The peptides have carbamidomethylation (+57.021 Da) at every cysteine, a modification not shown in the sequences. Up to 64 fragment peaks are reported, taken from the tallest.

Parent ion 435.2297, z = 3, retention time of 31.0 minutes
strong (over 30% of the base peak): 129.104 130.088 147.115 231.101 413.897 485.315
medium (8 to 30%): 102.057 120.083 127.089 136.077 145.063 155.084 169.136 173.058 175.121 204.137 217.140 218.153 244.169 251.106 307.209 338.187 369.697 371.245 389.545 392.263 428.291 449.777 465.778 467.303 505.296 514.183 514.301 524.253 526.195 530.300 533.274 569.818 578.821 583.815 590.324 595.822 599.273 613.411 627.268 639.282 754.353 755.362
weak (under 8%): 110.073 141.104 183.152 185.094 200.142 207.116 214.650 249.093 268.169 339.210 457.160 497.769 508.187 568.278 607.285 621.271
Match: M(+15.99)EEDGLKGPIAK
Match confidence: 0.99
Modified residues: oxidation on M1 | Formula: C55H94N14O20S | Precursor mass error: +14.0 ppm | Explained intensity: 55% | Bond coverage: 9 of 11 | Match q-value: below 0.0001 | Protein match: Aspartate--tRNA ligase (aspS, A0AAW8RAH5) | Position in protein: 360-371 | Protein's organism: Carnobacterium divergens | Neutral mass: 1302.667 Da | Order not shown by the fragments: G5-L6, P9-I10
Labelled peaks: 129.104 y1-18, 413.897 precursor-64^3, 485.315 y5, 147.115 y1, 130.088 y1-17, 218.153 y2, 392.263 y8^2, 755.362 b7-64, 514.301 y10^2, 569.818 y11-18^2, 613.411 y6, 627.268 b6-64, 102.057 immonium E, 449.777 y9^2, 428.291 y4, 505.296 y10-18^2, 578.821 y11^2, 514.183 b5-64, 307.209 y6^2, 457.160 b4-64, 200.142 y2-18, 214.650 y4^2, 339.210 int. GPIA, 249.093 a2, 268.169 int. GPI

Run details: The proteins were cleaved with trypsin. Acquired on Q Exactive HF-X with HCD.